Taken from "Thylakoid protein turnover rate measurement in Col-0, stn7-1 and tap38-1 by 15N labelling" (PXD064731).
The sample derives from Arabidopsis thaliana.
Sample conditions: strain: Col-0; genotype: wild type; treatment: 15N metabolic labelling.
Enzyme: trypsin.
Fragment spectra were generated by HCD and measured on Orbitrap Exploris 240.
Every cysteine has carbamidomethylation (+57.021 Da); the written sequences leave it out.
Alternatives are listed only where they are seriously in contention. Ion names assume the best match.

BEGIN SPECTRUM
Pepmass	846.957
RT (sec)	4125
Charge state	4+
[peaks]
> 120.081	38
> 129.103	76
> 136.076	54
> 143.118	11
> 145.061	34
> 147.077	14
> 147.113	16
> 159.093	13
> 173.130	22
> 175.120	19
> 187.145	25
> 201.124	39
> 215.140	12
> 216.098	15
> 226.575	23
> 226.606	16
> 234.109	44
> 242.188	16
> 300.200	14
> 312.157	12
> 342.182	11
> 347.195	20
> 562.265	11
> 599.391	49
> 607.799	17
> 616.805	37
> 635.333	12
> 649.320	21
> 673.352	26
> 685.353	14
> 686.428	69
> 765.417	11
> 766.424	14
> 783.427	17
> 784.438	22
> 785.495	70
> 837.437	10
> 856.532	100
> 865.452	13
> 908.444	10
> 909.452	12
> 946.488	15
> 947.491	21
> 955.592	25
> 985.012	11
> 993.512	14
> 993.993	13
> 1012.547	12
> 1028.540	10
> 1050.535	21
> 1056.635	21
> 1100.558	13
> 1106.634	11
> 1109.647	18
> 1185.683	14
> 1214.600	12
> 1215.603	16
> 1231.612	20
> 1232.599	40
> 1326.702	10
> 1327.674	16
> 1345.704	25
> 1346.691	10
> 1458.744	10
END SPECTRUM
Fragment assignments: {"y1+": 175.120, "y5+": 599.391, "y5++": 300.200, "y6+": 686.428, "y7+": 785.495, "y8+": 856.532, "y9+": 955.592, "y10+": 1056.635, "y11+": 1185.683, "b2+": 242.188, "b11+": 1106.634, "b13+": 1326.702, "b19++": 993.512, "b21++": 1100.558, "b23++": 1215.603, "b19-NH3++": 985.012, "int(PPF)": 342.182, "Imm-F": 120.081, "Imm-Y": 136.076}
Ranked matches:
1. LKPPFPANAGLYGCPTTVTN(deam)VETVAVSPTILR - 55%
2. LKPPFPANAGLYGCPTTVTNVETVAVSPTILR picked at isotope +1 - 25%
Deamidation and a 13C precursor both add about 1 Da.
Neutral mass: 3383.799 Da